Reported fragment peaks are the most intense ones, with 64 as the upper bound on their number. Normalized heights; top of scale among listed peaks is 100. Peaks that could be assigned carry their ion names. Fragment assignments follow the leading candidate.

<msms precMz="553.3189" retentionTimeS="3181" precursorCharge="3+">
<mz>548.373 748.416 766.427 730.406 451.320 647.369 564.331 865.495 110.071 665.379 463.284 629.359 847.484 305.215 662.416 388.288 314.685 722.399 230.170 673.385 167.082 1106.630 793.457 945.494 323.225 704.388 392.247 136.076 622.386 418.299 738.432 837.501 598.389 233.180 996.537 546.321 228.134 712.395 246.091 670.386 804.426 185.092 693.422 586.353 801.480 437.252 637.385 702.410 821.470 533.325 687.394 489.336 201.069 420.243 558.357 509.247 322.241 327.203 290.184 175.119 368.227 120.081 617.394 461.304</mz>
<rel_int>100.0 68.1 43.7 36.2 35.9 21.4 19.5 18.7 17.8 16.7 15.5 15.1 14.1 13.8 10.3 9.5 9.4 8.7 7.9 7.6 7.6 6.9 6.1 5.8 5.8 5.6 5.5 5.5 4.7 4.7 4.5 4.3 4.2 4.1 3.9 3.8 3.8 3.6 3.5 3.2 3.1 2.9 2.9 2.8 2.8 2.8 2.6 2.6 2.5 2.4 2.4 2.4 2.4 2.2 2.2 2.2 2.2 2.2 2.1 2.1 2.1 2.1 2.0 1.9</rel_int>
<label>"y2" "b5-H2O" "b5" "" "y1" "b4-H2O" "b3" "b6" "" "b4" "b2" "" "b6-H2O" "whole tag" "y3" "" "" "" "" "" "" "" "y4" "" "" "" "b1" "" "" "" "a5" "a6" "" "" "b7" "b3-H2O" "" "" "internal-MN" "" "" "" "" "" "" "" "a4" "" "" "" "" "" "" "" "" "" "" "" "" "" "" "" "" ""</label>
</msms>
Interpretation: (tmtpro)-SATTTVMNPK(tmtpro) 99%
Formula: C59[13C]14H126N14[15N]4O22S | Theoretical neutral mass: 1656.9366 Da | Precursor mass error: -1.0 ppm | Matched intensity: 64% | Backbone bonds with an ion: 9 of 9 | Source protein: Integrin beta (Itgb2, A0A9K3Y824) | Location: 755-764 | Species: Rattus norvegicus | Neutral mass: 1656.935 Da | Residues whose order the peaks leave open: none

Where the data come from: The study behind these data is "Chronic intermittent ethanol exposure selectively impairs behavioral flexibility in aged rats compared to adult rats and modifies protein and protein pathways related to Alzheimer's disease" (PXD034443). Sample: Rattus norvegicus. The peptides come from proteins digested with trypsin. Instrument for these spectra: Q Exactive HF.